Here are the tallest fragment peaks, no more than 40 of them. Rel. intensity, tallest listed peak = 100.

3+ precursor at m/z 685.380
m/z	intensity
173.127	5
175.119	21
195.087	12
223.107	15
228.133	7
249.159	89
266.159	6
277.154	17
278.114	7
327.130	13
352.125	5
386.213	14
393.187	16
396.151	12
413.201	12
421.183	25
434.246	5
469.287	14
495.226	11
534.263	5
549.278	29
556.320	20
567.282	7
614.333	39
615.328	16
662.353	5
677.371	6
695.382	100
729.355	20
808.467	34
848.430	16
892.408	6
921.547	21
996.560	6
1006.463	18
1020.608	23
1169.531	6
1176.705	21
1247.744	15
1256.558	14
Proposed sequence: YLEGTGSVAGVVLLPEGHKK
Match confidence: 90%
Other contenders: none
PTMs: none | Chemical formula: C93H152N24O28 | Calculated mass: 2053.1208 Da | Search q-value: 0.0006 | From protein: Epiplakin (EPPK1, P58107) | Location: 280-299 | Taxon: Homo sapiens | Observed mass: 2053.118 Da | Order taken from the database: Y1-L2, E3-V8, G10-V11, P15-E16, G17-K20
Matched peaks:
| m/z | ion |
|---|---|
| 195.09 | int(GH) |
| 228.13 | int(VAG) |
| 249.16 | a2 |
| 266.16 | int(HK) |
| 277.15 | b2 |
| 421.18 | int(PEGH) |
| 469.29 | y4 |
| 549.28 | int(PEGHK) |
| 677.37 | y6-H2O |
| 695.38 | y6 |
| 808.47 | y7 |
| 921.55 | y8 |
| 1020.61 | y9 |
| 1176.71 | y11 |
| 1247.74 | y12 |

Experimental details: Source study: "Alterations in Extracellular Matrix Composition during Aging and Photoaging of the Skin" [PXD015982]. Taxonomy: Homo sapiens. Cryo-milled skin was extracted step-wise into a cellular fraction (NaCl/CHAPS), a soluble ECM fraction (chaotrope) and an insoluble ECM fraction (CNBr digest). Each fraction was digested by FASP with trypsin and analysed by nanoLC C18 120-min gradient on an LTQ Orbitrap Velos with top-20 CID. Recorded for this sample: material: skin, inner arm (sun-protected). Enzymatic digestion was performed using trypsin. Data were collected on LTQ Orbitrap Velos.